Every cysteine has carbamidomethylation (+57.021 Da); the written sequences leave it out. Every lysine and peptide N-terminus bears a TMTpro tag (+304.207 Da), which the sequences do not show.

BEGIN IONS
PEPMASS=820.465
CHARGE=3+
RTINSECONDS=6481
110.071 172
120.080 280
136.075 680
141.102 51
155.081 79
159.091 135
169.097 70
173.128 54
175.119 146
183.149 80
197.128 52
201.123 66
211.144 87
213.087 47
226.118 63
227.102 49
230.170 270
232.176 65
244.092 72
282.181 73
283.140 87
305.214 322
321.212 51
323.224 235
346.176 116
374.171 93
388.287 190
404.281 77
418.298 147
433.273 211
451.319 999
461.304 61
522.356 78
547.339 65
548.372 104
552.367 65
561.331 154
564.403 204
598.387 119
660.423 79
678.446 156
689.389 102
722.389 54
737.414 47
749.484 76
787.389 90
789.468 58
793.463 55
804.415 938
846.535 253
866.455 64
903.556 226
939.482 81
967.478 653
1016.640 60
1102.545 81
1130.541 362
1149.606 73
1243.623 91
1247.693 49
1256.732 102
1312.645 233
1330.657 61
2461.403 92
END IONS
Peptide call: QQQDYYLSILGPANIK, almost certain, 99%
Formula: C100[13C]14H181N23[15N]4O32; Calculated mass: 2458.3717 Da; Matched intensity: 65%; Cleavages seen: 15 of 15; Observed mass: 2458.373 Da
Annotated peaks: imm. Y at 136.075; int PA-CO at 141.102; int GP at 155.081; int PA at 169.097; int LS-CO at 173.128; int LS at 201.123; int GPA at 226.118; int QD at 244.092; int PAN at 283.140; whole tag at 305.214; b1 at 433.273; y1 at 451.319; b2 at 561.331; y2 at 564.403; y3 at 678.446; b3 at 689.389; y4 at 749.484; b4-NH3 at 787.389; b4 at 804.415; y5 at 846.535; y6 at 903.556; a5 at 939.482; b5 at 967.478; y7 at 1016.640; a6 at 1102.545; b6 at 1130.541; b7 at 1243.623; b8-H2O at 1312.645; b8 at 1330.657

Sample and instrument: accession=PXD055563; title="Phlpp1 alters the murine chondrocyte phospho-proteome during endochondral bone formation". Material from Mus musculus was analysed. Peptides were produced with trypsin as the protease. Instrument | Orbitrap Fusion Lumos.